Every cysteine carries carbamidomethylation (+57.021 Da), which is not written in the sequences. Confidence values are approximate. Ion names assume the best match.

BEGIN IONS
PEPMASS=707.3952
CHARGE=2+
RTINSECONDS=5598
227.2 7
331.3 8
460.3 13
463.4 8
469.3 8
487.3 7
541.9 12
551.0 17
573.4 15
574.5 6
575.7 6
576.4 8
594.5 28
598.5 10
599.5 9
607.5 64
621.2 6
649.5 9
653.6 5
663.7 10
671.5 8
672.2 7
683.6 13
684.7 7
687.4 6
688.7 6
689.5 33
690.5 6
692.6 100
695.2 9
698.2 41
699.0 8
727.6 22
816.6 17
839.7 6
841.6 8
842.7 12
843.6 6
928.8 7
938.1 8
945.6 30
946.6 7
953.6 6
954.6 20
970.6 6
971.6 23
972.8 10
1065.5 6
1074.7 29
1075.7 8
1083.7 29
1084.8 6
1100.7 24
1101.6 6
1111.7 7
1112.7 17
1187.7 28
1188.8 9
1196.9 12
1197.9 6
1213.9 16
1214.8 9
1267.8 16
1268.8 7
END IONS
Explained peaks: none made
Rank 1: no peptide assigned
Neutral mass: 1412.776 Da

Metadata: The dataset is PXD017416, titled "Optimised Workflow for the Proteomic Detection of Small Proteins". Sample species: Bacillus subtilis subsp. subtilis str. 168. The sample: strain: 168 trp+; material: cells; extract: trypsin digest; method: LTQ Orbitrap Elite, CID. The protein sample was treated with trypsin for digestion. The method of fragmentation was CID. Expect fragment mass errors of up to 0.5 m/z.